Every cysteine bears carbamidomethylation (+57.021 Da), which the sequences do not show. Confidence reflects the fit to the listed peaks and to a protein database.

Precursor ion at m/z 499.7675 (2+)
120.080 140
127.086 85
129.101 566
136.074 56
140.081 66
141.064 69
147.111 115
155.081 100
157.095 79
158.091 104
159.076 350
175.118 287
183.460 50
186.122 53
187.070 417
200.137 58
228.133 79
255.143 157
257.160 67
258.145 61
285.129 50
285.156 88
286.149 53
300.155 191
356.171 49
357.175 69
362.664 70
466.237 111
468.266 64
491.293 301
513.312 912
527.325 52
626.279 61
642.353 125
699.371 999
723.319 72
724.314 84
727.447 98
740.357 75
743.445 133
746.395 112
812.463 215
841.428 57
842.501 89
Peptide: DALGEPVAAR
ID confidence: 0.99
Modified residues: none
Elemental formula: C42H71N13O15
Calculated mass: 997.5193 Da
Share of listed intensity explained: 53%
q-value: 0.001
Protein match: GEX Interacting protein (gei-6, O16310)
Precursor neutral mass: 997.520 Da
Order not shown by the fragments: D1-A2, P6-A9
Annotation: 699.371 (y7), 513.312 (y5), 187.070 (b2), 159.076 (a2), 175.118 (y1), 812.463 (y8), 300.155 (b3), 642.353 (y6), 158.091 (y1-NH3), 357.175 (b4), 257.160 (y5 2+)

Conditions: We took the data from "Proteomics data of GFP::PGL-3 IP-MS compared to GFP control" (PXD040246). The specimen is from Caenorhabditis elegans. Recorded for this sample: material: embryos; treatment: heat stress (26 °C); extract: GFP-Trap immunoprecipitation. Cleaved with trypsin. The mass spectrometer used was Orbitrap Exploris 480, with HCD as the fragmentation method.